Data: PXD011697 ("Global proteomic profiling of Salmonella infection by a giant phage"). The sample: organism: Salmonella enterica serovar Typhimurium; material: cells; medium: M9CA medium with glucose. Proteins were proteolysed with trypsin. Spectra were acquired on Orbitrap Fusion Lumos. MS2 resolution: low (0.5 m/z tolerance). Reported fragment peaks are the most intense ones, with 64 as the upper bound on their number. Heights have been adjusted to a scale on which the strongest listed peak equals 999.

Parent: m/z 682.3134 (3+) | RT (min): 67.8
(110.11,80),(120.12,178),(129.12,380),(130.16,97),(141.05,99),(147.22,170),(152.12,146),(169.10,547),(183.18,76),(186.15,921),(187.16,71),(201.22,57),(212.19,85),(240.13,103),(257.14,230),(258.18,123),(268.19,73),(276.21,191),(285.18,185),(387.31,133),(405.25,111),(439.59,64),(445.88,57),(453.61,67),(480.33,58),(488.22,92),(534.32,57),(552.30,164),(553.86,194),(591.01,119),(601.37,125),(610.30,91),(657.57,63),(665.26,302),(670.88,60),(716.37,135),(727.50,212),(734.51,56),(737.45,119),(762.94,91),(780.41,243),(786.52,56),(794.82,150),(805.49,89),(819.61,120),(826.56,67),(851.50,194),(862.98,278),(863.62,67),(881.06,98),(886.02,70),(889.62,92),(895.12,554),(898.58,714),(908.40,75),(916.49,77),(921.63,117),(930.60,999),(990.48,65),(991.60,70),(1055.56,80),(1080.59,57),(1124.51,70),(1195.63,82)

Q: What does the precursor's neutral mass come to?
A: 2043.918 Da = 3 × (m/z − 1.00728).

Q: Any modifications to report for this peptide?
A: Yes. Modification list: oxidation on M14.

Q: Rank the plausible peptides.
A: GQASLDRFDFQDLM(+15.99)EEK [confident]

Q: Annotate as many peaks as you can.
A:
  120.12 immonium F
  129.12 y1-H2O
  147.22 y1
  169.10 b2-NH3
  186.15 b2
  240.13 b3-NH3
  257.14 b3
  276.21 y2
  387.31 y3-H2O
  405.25 y3
  534.32 y4-H2O
  552.30 y4
  665.26 y5
  737.45 y11++
  780.41 y6
  794.82 y12++
  851.50 y13++
  895.12 y14++
  908.40 y7
  921.63 y15-H2O++
  930.60 y15++
  990.48 b9
  1055.56 y8

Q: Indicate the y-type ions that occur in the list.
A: y1, y2, y3, y4, y5, y6, y7, y8, y11, y12, y13, y14 and y15.

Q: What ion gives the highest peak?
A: Ion: y15++. m/z: 930.60. Corresponds to the last 15 residues (ASLDRFDFQDLMEEK), charge 2+.

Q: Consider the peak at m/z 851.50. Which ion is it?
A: m/z 851.50 represents y13++, namely the last 13 residues (LDRFDFQDLMEEK), charge 2+.